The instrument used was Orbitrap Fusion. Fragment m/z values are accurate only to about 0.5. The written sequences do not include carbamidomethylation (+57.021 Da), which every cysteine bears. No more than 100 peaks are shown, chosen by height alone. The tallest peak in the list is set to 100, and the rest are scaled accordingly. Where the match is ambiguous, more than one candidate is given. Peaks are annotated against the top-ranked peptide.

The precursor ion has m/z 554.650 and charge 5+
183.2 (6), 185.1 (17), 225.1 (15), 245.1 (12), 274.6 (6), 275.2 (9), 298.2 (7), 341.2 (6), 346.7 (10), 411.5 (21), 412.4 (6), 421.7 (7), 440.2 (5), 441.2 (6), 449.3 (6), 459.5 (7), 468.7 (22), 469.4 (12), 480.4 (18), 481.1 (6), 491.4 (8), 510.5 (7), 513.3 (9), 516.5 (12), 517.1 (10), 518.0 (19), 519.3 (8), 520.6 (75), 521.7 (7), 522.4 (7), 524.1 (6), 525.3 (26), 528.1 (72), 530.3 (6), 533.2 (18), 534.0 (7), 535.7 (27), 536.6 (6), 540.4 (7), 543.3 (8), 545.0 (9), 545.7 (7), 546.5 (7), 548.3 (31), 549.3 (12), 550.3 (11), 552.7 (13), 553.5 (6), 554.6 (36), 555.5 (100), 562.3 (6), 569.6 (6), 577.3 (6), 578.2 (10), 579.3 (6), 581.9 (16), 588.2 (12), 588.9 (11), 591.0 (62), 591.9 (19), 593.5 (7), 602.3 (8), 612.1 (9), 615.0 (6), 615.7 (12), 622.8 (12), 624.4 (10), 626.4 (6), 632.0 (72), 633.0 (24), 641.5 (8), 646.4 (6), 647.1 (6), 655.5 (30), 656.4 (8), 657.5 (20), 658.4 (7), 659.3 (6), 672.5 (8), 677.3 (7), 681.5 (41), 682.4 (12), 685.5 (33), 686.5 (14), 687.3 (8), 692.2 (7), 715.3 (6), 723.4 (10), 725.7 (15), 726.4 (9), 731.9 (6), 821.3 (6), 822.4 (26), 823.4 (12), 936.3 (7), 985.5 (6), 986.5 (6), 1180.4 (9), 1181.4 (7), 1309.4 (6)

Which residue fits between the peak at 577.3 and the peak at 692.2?
Here the gap is 114.9, a match for aspartate (D) with its residue mass of 115.0.

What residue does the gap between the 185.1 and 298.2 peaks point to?
The difference is 113.1, which corresponds to leucine or isoleucine (L/I), residue mass 113.1.

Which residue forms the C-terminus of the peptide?
R, that is, arginine.

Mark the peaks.
y1 = 185.1, y2 = 298.2, y4 = 548.3, y4++ = 274.6, y5 = 685.5, y6 = 822.4, y7++ = 480.4, y10++ = 632.0, y11++ = 681.5, y18+++ = 731.9, b2 = 225.1, b4 = 449.3, b5 = 577.3, b6 = 692.2, b6++ = 346.7, b7 = 821.3, b8 = 936.3, b8++ = 468.7, b9++ = 533.2, b10 = 1180.4, b10++ = 591.0, b11 = 1309.4, b11++ = 655.5, b11-H2O++ = 646.4, y4 isotope = 549.3, y5 isotope = 686.5, y6 isotope = 823.4, b10 isotope = 1181.4

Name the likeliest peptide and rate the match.
1) SHSHQDEDEDEVVSSEHHHHILR[+10.0083] (firm)

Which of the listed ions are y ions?
y1, y2, y4, y5, y6, y7, y10, y11 and y18.